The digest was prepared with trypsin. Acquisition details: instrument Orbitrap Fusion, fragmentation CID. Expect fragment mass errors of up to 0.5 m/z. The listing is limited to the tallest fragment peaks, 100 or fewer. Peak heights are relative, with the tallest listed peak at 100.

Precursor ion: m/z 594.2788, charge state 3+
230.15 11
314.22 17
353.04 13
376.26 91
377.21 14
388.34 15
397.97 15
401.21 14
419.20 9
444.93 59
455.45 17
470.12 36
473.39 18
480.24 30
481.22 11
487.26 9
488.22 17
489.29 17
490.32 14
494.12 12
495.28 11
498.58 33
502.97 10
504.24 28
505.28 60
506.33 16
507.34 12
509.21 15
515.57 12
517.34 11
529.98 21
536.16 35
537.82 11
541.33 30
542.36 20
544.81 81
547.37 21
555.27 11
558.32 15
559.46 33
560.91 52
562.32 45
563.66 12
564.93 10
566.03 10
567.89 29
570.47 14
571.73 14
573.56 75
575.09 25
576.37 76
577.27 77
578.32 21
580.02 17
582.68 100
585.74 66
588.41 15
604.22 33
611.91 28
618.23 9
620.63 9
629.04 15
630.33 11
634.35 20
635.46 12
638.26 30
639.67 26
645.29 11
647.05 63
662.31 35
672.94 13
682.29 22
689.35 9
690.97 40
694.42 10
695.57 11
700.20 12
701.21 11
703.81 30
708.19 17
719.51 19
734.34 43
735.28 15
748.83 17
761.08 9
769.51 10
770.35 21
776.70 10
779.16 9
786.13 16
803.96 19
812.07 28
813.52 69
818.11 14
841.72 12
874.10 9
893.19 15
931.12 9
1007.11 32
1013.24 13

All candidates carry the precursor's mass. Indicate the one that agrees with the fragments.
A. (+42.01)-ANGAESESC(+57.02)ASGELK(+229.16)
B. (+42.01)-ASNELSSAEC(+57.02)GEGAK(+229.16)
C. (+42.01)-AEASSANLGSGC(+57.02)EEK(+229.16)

(+42.01)-AEASSANLGSGC(+57.02)EEK(+229.16), labeled C. Looking at matched b and y ions, we get 5 for A, 5 for B and 18 for C.

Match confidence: almost certain
Annotation:
376.26,y1+
505.28,y2+
634.35,y3+
498.58,y7++
611.91,y9++
690.97,y11++
734.34,y12++
314.22,b3+
401.21,b4+
488.22,b5+
470.12,b5-H2O+ or y6++
377.21,y1+ isotope
506.33,y2+ isotope